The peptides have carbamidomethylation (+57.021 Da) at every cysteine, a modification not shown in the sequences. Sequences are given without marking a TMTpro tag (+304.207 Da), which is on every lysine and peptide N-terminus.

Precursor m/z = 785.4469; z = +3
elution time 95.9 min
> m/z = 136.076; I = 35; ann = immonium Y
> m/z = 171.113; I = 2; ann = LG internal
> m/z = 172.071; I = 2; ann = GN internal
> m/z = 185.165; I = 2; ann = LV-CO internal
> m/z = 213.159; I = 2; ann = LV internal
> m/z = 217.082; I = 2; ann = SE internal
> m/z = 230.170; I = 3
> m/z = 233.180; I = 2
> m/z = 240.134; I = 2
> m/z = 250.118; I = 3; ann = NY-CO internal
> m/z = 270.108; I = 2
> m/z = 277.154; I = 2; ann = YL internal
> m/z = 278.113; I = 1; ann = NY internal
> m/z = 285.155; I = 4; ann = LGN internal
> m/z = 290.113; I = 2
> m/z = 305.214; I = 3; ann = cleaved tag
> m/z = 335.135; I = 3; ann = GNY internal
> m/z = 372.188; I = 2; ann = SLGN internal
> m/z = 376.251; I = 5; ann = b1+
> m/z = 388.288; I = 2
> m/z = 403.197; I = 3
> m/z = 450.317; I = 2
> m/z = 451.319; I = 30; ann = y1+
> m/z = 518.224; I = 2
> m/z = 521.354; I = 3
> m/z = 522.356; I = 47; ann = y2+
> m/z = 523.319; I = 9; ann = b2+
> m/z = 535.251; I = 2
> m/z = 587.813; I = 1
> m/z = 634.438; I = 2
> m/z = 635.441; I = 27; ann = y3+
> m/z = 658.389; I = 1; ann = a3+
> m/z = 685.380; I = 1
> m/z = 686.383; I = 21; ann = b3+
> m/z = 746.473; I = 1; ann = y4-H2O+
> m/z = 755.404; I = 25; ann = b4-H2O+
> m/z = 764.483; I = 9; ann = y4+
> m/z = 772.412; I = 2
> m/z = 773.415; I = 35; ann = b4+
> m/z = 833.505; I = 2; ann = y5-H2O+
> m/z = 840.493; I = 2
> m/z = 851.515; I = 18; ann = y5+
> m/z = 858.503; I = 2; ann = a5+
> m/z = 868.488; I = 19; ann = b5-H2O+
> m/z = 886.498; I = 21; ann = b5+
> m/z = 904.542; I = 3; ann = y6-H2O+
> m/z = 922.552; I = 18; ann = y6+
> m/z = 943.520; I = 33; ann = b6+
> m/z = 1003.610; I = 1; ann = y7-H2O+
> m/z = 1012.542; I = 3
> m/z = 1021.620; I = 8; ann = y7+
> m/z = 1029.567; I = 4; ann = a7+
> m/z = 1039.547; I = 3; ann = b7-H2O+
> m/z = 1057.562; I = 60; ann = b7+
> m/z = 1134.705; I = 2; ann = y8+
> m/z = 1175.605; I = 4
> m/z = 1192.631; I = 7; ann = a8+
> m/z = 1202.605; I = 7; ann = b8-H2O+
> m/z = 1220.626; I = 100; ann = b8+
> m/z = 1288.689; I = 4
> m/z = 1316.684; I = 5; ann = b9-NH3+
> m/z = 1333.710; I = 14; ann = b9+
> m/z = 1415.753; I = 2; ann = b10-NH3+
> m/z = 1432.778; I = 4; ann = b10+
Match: AFYSLGNYLVASEIAK (near certain, 99%)
Modifications: only the fixed ones | Explained intensity: 94% | Cleavages seen: 15 of 15 | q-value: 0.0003 | Species: Rattus norvegicus | Measured neutral mass: 2353.319 Da

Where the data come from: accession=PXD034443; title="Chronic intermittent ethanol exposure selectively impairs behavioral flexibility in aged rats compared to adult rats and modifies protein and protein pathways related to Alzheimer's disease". Sample origin: Rattus norvegicus. Conditions of this sample: material: hippocampus; time: aged (70 weeks old at start); tmt mix: ethanol gavage and water gavage rats; fraction: 18. Proteins were subjected to digestion with trypsin. Source instrument: Q Exactive HF.